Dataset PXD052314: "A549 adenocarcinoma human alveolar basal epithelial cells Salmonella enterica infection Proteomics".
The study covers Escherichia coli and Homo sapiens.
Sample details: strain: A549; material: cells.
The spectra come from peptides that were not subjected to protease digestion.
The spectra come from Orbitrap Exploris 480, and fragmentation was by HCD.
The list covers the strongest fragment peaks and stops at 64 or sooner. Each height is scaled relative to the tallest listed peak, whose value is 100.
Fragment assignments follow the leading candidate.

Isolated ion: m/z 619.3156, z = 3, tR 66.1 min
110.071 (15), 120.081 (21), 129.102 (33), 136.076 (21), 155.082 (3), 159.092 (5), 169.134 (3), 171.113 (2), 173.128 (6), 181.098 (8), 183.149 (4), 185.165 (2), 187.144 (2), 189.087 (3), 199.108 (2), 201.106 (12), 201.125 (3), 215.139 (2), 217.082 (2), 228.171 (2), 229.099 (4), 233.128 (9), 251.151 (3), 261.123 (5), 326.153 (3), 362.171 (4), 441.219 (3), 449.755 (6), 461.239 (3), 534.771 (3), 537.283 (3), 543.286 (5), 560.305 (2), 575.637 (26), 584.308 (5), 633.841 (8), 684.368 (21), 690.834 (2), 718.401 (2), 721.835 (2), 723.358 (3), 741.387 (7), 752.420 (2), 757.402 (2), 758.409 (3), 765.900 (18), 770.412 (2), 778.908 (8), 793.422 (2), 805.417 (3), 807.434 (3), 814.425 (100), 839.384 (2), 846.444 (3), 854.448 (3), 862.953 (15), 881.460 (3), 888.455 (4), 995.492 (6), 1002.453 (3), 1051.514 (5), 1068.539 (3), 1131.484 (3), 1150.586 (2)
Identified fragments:
mz,ion
814.425,y(14)²⁺
575.637,y(15)³⁺
136.076,immonium Y
684.368,y(12)²⁺
120.081,immonium F
765.900,y(13)²⁺
862.953,y(15)²⁺
201.106,a(2)
233.128,int PY-CO
633.841,y(11)²⁺
741.387,y(7)-NH3
173.128,int TV-CO
584.308,y(10)²⁺
1051.514,y(9)-NH3
543.286,y(14)³⁺
261.123,int PY
362.171,int PYT
888.455,y(8)-NH3
229.099,b(2)
201.125,int TV
326.153,b(3)
854.448,y(15)-NH3²⁺
758.409,y(7)
805.417,y(14)-H2O²⁺
461.239,int PYTV
1068.539,y(9)
534.771,y(9)²⁺
560.305,int PYTVV
1150.586,y(10)-NH3
Rank 1: MPPYTVVYFPVRGRCA (prob. 0.99)
Modifications: none
Error: -1.3 ppm
Bond coverage: 8 of 15
From protein: Glutathione S-transferase P (GSTP1, P09211)
Residues: 1-16
Neutral mass: 1854.925 Da
Order not fixed by the main ion series: Y8-F9, P10-A16